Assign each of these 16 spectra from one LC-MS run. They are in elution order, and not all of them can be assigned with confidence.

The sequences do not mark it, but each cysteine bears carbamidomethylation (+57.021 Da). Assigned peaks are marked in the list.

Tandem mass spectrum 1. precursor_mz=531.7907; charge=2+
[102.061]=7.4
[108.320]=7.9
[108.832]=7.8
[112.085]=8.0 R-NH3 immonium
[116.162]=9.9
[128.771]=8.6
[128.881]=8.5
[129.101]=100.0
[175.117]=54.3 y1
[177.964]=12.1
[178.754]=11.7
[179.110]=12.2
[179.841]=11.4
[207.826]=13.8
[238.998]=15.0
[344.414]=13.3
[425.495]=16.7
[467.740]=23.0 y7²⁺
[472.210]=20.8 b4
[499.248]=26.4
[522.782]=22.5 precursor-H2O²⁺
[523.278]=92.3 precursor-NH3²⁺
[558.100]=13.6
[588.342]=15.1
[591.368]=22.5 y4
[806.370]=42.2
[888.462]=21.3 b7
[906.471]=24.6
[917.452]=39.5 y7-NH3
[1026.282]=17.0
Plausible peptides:
#1 KNNDFIRR [tentative, 55%]

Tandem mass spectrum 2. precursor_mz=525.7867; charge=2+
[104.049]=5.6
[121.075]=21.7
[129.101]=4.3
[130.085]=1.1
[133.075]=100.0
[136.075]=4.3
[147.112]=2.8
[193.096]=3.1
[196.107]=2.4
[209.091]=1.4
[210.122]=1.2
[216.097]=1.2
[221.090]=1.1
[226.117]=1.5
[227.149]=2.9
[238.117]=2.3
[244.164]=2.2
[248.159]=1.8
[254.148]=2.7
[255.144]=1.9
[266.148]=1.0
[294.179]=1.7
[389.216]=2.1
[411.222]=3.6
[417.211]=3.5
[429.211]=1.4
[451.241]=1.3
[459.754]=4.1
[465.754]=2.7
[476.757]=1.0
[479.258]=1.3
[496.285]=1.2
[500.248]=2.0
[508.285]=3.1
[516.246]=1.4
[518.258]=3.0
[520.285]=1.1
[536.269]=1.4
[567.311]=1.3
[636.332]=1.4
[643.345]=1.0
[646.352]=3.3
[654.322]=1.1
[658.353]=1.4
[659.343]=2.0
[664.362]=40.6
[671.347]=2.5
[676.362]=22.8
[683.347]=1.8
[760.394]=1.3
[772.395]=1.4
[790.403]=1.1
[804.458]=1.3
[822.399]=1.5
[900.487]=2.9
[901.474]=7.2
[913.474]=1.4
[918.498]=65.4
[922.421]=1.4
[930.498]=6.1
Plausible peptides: not identified

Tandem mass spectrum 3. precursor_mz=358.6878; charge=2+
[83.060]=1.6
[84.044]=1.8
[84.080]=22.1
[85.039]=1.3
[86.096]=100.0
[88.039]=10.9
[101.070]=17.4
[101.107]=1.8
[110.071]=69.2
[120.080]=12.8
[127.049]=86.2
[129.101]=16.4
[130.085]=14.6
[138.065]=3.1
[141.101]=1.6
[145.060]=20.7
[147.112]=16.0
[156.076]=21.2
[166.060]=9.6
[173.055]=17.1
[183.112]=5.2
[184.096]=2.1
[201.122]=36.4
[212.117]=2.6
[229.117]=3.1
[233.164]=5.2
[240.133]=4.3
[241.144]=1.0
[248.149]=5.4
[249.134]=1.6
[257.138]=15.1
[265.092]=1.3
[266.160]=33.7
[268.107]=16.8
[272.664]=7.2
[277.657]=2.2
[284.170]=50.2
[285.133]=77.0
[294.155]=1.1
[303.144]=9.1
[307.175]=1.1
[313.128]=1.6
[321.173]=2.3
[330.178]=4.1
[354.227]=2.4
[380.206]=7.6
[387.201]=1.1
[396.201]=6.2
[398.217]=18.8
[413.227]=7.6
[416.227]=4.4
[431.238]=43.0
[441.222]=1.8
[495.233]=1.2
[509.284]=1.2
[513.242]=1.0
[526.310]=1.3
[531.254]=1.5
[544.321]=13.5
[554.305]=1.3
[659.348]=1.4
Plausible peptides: unassigned

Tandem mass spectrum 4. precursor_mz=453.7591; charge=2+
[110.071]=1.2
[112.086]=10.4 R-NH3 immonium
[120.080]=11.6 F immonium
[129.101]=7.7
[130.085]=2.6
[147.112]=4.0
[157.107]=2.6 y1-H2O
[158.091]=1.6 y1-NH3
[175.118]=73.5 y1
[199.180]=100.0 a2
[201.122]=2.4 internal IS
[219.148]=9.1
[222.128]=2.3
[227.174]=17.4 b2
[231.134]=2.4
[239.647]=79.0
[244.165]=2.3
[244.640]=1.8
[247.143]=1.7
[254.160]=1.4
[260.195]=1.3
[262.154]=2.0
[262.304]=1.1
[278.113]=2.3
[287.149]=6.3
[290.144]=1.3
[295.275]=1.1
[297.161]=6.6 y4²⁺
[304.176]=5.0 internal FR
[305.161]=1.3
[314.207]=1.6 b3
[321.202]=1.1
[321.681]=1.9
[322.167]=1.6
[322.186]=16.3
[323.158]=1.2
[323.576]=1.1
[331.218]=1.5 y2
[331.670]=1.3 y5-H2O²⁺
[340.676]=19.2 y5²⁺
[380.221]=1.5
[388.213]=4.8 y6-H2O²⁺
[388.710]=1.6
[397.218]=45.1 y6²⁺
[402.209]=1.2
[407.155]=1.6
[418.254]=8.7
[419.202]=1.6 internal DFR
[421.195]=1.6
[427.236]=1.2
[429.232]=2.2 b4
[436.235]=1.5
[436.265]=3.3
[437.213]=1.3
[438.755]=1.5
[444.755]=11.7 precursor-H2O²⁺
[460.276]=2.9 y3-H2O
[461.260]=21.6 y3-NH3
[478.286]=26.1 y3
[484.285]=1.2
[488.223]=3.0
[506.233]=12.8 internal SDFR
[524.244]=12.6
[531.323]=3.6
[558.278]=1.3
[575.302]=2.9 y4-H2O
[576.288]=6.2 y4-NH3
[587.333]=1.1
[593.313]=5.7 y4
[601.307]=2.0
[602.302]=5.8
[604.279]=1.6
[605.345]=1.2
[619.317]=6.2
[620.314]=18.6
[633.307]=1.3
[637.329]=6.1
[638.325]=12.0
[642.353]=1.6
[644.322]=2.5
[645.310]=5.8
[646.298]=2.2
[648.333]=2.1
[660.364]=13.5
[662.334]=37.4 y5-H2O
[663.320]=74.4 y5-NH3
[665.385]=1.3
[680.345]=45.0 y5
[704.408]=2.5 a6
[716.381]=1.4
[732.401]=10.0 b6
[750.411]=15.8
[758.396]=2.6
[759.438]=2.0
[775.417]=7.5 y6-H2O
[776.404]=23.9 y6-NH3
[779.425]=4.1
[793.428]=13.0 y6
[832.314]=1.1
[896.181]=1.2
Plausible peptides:
#1 IISDFRR [fairly confident, 95%]

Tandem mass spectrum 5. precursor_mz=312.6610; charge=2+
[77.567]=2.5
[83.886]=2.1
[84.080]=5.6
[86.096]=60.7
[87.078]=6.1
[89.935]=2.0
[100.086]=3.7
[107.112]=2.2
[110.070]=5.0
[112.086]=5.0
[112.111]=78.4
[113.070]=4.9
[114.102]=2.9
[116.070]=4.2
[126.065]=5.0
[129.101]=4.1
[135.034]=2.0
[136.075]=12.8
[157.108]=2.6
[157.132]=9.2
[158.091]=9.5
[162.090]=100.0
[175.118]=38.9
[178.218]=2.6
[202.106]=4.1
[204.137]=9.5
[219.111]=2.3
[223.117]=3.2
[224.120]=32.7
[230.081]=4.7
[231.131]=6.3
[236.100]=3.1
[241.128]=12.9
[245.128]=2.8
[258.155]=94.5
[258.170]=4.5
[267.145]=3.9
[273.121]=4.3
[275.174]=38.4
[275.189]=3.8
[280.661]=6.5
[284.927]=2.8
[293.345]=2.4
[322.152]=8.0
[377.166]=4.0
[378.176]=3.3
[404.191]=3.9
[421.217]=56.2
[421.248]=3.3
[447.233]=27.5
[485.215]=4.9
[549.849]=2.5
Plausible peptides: none found

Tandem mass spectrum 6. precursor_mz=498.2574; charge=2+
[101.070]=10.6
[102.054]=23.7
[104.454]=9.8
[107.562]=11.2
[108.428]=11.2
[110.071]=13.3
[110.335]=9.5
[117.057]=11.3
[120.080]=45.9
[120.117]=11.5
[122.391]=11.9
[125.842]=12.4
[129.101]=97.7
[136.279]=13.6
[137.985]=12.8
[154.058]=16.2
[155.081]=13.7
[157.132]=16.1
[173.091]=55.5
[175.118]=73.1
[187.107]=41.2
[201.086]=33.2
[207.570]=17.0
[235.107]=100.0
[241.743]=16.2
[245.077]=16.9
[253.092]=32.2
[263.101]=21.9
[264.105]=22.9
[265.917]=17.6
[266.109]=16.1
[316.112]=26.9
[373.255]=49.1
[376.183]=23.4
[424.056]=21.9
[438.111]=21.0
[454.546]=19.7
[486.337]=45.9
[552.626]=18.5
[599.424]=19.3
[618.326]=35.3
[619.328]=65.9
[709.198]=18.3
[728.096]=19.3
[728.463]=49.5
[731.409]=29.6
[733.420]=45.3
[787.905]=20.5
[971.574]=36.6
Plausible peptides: none found
A peptide near this m/z would explain some peaks: AEDVIKDHIDKELIVVR [z=4] - 175.12 [y1], 201.09 [b2], 316.11 [b3], 373.26 [y3], 486.34 [y4], 599.42 [y5], 728.46 [y6]

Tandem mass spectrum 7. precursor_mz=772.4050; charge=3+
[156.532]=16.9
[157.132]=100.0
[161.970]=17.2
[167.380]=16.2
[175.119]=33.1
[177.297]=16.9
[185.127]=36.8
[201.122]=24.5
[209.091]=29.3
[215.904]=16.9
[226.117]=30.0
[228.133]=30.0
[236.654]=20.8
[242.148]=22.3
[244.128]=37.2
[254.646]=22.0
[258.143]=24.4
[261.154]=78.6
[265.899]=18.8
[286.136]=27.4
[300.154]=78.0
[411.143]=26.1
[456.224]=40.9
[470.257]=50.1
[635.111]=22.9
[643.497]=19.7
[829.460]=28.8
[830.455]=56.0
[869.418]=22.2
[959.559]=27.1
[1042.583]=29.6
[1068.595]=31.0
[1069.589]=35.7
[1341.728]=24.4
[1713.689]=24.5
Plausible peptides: no reliable match

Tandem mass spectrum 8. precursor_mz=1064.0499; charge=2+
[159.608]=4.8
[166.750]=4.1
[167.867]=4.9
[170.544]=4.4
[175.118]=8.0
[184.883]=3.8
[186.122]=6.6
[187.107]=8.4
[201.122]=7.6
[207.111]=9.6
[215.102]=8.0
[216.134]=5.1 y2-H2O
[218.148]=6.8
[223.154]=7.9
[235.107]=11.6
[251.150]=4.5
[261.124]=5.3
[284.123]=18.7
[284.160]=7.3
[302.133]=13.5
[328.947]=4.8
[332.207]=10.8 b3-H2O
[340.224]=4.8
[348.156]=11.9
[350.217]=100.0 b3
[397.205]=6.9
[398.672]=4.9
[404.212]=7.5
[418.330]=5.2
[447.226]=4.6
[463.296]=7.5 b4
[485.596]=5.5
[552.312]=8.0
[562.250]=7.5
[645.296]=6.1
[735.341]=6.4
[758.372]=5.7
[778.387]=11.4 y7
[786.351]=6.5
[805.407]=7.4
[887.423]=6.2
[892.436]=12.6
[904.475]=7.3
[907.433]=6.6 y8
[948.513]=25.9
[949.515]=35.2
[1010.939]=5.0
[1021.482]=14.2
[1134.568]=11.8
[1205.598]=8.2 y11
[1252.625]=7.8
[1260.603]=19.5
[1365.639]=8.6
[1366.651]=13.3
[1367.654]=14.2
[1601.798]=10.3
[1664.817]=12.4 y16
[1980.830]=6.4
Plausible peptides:
#1 IVHIPAGYANAIESLETNSK [fairly confident, 90%]

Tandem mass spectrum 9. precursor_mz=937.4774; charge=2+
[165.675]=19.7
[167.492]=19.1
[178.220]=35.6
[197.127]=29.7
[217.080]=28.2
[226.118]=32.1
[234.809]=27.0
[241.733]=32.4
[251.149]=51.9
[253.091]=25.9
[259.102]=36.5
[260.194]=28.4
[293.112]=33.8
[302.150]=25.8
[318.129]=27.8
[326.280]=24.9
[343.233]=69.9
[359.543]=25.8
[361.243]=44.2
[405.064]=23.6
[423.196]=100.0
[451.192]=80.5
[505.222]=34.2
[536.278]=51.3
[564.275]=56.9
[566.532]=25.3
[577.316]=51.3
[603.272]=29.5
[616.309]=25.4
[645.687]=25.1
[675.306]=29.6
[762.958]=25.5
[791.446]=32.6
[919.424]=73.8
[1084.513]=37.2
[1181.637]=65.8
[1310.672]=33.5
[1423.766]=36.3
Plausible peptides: not identified

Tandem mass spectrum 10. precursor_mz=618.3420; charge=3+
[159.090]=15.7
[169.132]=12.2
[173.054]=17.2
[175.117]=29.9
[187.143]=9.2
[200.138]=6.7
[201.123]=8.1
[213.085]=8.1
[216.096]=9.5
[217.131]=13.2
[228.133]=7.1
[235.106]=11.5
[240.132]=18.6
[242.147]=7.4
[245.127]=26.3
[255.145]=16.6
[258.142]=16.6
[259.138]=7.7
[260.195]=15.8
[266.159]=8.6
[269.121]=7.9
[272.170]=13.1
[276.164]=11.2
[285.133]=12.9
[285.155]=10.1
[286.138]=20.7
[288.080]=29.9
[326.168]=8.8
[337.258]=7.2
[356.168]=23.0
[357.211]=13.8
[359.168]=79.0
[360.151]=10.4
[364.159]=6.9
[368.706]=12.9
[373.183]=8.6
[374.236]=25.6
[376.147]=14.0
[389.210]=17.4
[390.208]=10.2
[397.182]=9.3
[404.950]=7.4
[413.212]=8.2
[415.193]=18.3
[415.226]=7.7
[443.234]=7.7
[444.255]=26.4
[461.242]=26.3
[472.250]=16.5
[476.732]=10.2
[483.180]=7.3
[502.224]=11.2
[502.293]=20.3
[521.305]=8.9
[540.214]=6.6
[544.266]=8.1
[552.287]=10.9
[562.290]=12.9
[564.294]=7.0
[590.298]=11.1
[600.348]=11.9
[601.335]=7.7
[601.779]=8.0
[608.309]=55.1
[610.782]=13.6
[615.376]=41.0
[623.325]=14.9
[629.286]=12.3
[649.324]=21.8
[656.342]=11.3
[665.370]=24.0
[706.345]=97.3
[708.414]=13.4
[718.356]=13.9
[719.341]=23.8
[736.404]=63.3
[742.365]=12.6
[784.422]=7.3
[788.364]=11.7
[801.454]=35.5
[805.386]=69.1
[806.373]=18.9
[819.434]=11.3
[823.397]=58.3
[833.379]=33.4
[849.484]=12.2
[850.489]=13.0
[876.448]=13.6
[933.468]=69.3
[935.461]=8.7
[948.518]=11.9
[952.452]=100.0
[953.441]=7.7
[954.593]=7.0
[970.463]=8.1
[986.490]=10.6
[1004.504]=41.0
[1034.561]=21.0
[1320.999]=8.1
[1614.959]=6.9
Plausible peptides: no confident match

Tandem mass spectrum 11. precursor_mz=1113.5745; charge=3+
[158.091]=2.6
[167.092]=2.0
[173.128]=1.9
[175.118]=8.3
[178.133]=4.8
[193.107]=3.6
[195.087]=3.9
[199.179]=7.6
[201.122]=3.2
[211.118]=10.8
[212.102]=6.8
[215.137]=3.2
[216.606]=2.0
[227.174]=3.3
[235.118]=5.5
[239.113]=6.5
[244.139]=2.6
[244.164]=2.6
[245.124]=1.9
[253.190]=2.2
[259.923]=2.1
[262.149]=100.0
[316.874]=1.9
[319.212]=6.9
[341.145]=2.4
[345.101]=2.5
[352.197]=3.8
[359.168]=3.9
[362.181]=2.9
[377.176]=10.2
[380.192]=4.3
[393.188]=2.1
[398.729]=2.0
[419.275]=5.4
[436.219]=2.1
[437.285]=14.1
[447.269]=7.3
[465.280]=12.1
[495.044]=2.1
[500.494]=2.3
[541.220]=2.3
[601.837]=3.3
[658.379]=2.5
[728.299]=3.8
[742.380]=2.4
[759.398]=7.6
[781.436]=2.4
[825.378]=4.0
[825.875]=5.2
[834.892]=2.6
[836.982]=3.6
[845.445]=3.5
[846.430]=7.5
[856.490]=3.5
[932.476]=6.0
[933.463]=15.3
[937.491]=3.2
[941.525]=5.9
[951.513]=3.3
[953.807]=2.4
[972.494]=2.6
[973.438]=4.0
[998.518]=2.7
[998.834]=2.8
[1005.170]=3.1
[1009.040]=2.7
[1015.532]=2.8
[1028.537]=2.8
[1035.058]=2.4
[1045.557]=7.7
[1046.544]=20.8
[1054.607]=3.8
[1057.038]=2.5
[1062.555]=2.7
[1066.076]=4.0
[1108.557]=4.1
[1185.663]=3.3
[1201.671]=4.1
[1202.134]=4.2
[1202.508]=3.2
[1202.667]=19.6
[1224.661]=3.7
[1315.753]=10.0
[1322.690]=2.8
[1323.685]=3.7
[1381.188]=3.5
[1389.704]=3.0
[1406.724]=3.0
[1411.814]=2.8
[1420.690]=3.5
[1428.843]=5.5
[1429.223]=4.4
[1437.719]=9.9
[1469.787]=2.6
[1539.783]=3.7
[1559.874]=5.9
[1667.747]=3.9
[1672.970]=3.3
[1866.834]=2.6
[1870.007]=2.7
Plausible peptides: no confident match

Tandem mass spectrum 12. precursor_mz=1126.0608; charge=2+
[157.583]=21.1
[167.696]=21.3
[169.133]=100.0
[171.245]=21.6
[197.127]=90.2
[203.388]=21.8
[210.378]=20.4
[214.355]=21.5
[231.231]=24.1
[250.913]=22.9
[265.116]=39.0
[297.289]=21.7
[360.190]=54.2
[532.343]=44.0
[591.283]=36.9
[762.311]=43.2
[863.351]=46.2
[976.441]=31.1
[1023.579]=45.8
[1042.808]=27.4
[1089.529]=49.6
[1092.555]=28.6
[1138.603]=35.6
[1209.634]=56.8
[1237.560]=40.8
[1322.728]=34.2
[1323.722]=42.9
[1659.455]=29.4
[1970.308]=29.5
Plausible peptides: unknown

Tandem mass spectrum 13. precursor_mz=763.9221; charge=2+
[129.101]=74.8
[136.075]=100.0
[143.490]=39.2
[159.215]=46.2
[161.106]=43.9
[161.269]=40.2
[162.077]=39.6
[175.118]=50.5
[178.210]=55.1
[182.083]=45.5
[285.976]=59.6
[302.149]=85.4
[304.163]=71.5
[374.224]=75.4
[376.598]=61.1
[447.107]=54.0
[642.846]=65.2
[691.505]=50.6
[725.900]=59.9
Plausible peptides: no reliable match

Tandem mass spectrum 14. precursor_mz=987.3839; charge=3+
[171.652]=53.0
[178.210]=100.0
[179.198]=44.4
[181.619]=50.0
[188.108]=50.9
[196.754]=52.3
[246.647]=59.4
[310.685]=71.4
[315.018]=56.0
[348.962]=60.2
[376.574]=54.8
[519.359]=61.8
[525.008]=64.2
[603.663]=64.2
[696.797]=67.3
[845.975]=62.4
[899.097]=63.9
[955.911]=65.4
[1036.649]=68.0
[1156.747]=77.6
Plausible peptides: none found

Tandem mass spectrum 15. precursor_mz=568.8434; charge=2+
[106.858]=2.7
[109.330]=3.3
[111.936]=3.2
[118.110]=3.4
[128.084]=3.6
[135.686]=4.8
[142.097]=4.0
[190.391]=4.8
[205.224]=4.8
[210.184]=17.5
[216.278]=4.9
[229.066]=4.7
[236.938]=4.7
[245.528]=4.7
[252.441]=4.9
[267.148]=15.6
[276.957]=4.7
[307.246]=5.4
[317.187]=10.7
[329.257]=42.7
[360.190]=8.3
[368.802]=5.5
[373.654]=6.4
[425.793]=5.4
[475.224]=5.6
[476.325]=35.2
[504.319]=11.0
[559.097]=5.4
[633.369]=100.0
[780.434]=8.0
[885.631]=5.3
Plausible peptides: no reliable match

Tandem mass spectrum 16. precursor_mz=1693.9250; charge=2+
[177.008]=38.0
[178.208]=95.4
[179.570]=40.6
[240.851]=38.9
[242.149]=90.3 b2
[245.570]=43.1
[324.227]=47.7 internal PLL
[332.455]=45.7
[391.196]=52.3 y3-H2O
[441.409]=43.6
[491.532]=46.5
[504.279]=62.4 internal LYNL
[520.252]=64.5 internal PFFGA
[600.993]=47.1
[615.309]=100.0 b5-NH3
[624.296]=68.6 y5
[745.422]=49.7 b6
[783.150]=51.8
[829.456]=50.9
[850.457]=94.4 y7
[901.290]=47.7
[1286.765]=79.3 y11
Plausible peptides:
#1 IQLYNLPFFGAVVMNFVFPLLILINTDFK [tentative, 60%]

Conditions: The biological material was derived from Flavobacterium johnsoniae UW101. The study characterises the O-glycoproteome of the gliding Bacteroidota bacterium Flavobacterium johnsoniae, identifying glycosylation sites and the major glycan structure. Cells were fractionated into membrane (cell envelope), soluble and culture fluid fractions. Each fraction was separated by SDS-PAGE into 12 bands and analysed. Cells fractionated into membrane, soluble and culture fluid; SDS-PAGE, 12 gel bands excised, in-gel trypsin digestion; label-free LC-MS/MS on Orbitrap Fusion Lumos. Conditions of this sample: strain: UW101; material: soluble fraction; extract: SDS-PAGE gel bands, trypsin digest. Protein cleavage by trypsin. Instrument of acquisition: Orbitrap Fusion Lumos.